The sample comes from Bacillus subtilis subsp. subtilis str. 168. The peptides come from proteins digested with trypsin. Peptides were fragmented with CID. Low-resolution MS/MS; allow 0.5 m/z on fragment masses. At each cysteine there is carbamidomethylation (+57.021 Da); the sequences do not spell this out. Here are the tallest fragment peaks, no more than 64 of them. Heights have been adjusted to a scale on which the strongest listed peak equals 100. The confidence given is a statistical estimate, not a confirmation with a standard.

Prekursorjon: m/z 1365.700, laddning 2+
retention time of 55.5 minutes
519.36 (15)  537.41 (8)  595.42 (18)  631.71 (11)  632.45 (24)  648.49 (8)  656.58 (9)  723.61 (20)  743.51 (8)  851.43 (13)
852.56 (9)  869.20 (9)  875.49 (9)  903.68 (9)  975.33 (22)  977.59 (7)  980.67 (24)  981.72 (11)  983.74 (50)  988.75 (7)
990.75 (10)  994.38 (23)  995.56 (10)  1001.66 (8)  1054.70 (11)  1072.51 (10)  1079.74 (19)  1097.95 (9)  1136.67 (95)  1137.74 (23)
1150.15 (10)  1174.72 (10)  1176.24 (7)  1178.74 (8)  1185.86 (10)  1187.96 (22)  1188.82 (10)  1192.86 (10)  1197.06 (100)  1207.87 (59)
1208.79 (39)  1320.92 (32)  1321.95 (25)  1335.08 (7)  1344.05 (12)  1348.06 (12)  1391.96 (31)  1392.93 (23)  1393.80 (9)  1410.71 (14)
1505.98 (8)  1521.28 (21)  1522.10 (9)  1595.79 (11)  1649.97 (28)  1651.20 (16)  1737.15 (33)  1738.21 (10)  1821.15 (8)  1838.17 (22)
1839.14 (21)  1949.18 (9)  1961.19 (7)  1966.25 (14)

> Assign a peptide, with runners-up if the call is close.
#1 [-17.0265]-QNLPTIDQTSEEALAGVEKGAYVVSK (0.99)

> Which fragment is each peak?
y5+ 595.42
y7+ 723.61
y8+ 851.43
y9+ 980.67
y10+ 1079.74
y11+ 1136.67
y12+ 1207.87
y13+ 1320.92
y14+ 1391.96
y16+ 1649.97
y17+ 1737.15
y17++ 869.20
y18+ 1838.17
y19+ 1966.25
y19++ 983.74
y21++ 1097.95
y23++ 1197.06
b5+ 537.41
b13+ 1410.71
y6-H2O+ 648.49
y18-NH3+ 1821.15
y19-NH3+ 1949.18
y23-H2O++ 1187.96
b5-H2O+ 519.36
b6-H2O+ 632.45
b8-H2O+ 875.49
b9-NH3+ 977.59
b11-H2O+ 1192.86
b14-H2O+ 1505.98
y9+ isotope 981.72
y11+ isotope 1137.74
y12+ isotope 1208.79
y13+ isotope 1321.95
y14+ isotope 1392.93
y17+ isotope 1738.21
y18+ isotope 1839.14

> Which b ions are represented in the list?
b5 and b13.